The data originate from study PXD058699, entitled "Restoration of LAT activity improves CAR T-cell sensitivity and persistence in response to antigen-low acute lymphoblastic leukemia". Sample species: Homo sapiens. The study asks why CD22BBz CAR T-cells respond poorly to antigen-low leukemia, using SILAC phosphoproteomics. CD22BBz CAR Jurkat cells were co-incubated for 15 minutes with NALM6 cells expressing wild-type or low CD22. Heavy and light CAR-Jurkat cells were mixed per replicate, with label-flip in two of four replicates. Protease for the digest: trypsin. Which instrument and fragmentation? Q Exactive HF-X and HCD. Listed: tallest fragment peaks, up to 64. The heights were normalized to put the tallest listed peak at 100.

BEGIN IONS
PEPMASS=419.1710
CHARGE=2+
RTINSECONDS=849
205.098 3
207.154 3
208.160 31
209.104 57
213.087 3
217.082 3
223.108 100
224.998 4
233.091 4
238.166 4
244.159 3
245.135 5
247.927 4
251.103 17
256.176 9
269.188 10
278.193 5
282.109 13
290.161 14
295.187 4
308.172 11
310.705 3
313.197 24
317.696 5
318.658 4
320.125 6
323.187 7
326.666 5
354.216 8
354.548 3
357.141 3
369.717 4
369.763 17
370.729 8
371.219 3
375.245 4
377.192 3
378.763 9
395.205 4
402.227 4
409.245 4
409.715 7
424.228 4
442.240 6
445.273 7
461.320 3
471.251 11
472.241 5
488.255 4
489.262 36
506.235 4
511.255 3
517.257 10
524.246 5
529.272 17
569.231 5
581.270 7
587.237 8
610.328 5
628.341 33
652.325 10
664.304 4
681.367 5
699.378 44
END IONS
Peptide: SYS[Phospho]PDGK[Label:2H(4)] - confident, 99%
Mods: phosphorylation on S3 and a SILAC label on K7 | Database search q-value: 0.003 | From protein: Matrin-3 (MATR3, P43243) | Position in protein: 596-602 | Organism: Homo sapiens | Observed mass: 836.327 Da | Residues the ladder does not order: S1-Y2, S3-P4, G6-K7
Assigned peaks: 208.160: y2, 323.187: y3, 587.237: y5, 251.103: b2, 402.227: y4-H2O, 489.262: y5-H3PO4, 569.231: y5-H2O, 245.135: y5-H3PO4++, 652.325: y6-H3PO4, 326.666: y6-H3PO4++, 233.091: b2-H2O, 320.125: b3-H3PO4, 223.108: a2